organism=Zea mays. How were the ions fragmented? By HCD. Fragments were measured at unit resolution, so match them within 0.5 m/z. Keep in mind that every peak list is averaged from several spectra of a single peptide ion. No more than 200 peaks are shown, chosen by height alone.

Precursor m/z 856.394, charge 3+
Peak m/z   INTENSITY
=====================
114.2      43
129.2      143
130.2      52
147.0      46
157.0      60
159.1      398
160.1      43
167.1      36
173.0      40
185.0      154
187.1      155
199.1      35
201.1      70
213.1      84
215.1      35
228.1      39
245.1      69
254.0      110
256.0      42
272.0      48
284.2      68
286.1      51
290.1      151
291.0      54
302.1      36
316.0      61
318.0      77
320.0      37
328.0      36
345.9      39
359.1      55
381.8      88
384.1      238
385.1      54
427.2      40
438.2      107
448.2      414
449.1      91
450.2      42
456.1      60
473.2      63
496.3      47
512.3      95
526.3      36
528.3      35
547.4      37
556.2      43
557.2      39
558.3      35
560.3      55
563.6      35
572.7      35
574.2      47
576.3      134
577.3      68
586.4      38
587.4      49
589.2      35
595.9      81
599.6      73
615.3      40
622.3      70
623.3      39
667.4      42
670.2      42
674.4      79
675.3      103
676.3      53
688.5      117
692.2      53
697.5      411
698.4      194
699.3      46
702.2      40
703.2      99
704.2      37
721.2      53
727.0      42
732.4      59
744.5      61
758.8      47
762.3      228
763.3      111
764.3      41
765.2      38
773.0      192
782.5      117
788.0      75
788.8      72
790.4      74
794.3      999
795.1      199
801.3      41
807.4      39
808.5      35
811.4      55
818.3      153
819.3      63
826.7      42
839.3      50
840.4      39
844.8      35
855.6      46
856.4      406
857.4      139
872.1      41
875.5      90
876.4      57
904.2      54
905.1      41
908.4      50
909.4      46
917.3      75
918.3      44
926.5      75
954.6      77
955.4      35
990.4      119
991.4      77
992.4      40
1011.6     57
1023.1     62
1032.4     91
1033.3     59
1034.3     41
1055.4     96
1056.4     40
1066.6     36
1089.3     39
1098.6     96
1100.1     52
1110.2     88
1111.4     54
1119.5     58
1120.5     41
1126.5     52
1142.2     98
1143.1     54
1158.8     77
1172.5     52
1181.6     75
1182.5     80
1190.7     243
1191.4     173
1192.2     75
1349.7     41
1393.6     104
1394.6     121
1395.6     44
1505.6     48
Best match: SVPSSSN[Deamidated]TEDVDGTAEDISVKPGM[Oxidation]K (prob. 0.99)
Mods: deamidation on N7 and oxidation on M24
Chemical formula: C104H171N27O46S
Cleavages seen: 12 of 24
Stretches of unproven order: S1-V2, S6-E9, D10-T14, S19-V20, P22-M24
Fragment matches: 147.0 is y1, 159.1 is a2, 187.1 is b2, 284.2 is b3, 381.8 is y7++, 438.2 is y8++, 448.2 is y4, 449.1 is y4 M+1, 576.3 is y5, 577.3 is y5 M+1, 595.9 is y11++, 675.3 is y6 or y13++, 762.3 is y7, 763.3 is y7 M+1, 773.0 is y15-H2O++, 794.3 is y23+++, 839.3 is y16++, 875.5 is y8, 876.4 is y8 M+1, 990.4 is y9, 991.4 is y9 M+1, 1055.4 is y20++, 1119.5 is y10, 1120.5 is y10 M+1, 1182.5 is y23-NH3++ or y23-H2O++, 1190.7 is y11